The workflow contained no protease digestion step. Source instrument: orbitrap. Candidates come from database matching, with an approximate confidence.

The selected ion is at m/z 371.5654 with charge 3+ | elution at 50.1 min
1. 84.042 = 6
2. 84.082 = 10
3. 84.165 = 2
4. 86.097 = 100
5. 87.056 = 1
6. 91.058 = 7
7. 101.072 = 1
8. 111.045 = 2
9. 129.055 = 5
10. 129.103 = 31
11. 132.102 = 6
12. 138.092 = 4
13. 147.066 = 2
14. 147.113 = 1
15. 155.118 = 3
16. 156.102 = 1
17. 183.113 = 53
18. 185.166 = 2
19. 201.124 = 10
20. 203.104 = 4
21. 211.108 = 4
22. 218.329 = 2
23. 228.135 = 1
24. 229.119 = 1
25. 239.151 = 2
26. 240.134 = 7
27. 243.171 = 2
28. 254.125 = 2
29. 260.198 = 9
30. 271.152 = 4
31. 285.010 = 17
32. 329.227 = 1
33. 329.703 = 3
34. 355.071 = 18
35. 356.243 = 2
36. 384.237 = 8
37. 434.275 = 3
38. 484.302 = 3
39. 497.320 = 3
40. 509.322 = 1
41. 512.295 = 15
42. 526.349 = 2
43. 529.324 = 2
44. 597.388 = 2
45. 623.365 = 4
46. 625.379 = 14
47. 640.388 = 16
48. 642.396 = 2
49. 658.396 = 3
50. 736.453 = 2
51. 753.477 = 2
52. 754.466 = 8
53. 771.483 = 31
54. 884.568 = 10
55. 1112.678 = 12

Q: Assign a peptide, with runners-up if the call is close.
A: EVINRIQKL
Posterior probability: 99%

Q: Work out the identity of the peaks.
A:
Imm-K-NH3: 84.08
Imm-L/I: 86.10
Imm-N: 87.06
Imm-Q: 101.07
y_1+: 132.10
a_2+: 201.12
b_2-H2O+: 211.11
b_2+: 229.12
y_2-NH3+: 243.17
y_2+: 260.20
y_5++: 329.23
INR internal: 384.24
y_7-NH3++: 434.28
INRI internal: 497.32
NRIQ internal: 512.30
RIQK internal: 526.35
y_6-NH3+: 754.47
y_6+: 771.48
y_7+: 884.57
precursor+: 1112.68

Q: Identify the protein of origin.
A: Isoleucine--tRNA ligase, cytoplasmic (IARS1, P41252), residues 989 to 997.